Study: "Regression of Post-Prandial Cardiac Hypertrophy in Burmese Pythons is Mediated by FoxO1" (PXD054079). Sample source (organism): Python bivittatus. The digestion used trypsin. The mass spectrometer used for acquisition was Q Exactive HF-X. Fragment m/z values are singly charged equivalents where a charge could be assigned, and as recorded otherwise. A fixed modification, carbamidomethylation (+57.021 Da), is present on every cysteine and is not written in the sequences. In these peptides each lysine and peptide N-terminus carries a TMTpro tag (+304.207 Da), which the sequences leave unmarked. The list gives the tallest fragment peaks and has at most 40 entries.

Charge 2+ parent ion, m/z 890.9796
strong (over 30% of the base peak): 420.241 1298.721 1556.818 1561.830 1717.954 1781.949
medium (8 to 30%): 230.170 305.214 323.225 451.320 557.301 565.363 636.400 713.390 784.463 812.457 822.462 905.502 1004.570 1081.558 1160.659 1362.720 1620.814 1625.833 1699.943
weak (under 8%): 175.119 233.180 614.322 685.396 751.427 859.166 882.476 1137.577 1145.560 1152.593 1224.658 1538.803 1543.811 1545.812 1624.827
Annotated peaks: 305.214 [tag ion], 420.241 [b(1)+], 451.320 [y(1)+], 557.301 [b(2)+], 565.363 [y(2)+], 614.322 [b(3)+], 636.400 [y(3)+], 685.396 [a(4)+], 713.390 [b(4)+], 751.427 [y(4)+], 784.463 [a(5)+], 812.457 [b(5)+], 822.462 [y(5)+], 905.502 [y(6)-CH4SO+], 1004.570 [y(7)-CH4SO+], 1081.558 [b(8)-CH4SO+], 1145.560 [b(8)+], 1152.593 [b(9)-CH4SO+], 1160.659 [y(9)-CH4SO+], 1224.658 [y(9)+]
Likeliest peptide: N(+0.98)HGVVM(+15.99)ADANK, 99%
Formula: C63[13C]14H127N17[15N]4O24S
Monoisotopic mass: 1779.9435 Da
Mass error: +0.7 ppm
Share of listed intensity explained: 42%
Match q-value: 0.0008
Protein match: Methylmalonate-semialdehyde/malonate-semialdehyde dehydrogenase [acylating], mitochondrial (ALDH6A1, A0A9F3VZN7)
Position in protein: 290-300
Observed mass: 1779.945 Da
Order not shown by the fragments: none